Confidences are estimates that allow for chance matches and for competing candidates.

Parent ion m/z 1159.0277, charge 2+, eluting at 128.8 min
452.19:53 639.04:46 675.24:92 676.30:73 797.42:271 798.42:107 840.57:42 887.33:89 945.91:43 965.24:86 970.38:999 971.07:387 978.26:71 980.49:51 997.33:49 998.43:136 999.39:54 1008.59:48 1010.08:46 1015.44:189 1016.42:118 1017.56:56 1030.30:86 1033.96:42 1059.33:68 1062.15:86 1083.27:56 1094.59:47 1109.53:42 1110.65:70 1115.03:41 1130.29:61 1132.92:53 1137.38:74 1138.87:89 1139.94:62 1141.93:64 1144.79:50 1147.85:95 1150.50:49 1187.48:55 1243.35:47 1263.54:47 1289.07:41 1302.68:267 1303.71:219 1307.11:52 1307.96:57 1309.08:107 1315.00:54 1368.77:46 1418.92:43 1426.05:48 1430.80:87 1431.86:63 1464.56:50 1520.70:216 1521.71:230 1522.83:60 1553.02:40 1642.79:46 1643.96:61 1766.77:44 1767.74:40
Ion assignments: {"y5": 675.24, "y7 +PD": 887.33, "y8 +Q": 1015.44, "y13": 1520.70, "y15 +MD": 1766.77, "b1 +[TMTpro]-F": 452.19, "b4 +VMD": 797.42, "b8": 1187.48, "b9 +D": 1302.68, "b10 +Q": 1430.80, "b12 +PD": 1642.79, "y8-H2O": 997.33, "y8-NH3": 998.43, "b4 M+1": 798.42, "y8-NH3 M+1": 999.39, "y8 M+1": 1016.42, "b9 M+1": 1303.71, "b10 M+1": 1431.86, "y13 M+1": 1521.71, "y15 M+1": 1767.74}
Call: [TMTpro]-FVMDGGYLDQPDNC[Carbamidomethyl]PER (confidence 99%)
Modifications: a TMTpro tag on the N-terminus and carbamidomethylation on C14
Monoisotopic mass: 2316.0476 Da
Precursor mass error: -2.9 ppm
Explained intensity: 39%
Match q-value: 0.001
Protein's organism: Homo sapiens
Neutral mass: 2316.041 Da
Order taken from the database: M3-D4, G5-L8, P11-D12, N13-R17

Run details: The sample was sourced from Homo sapiens. Conditions of this sample: strain: HEK293A; material: cells; extract: streptavidin pulldown of biotinylated proteins; multiplexed conditions: Galphaq(Q209L)-TurboID, Galphaq(wild type)-TurboID, TurboID-CaaX control. Proteins were cut into peptides with trypsin. MS2 spectra: CID, acquired on Orbitrap Fusion. Fragments were measured at unit resolution, so match them within 0.5 m/z.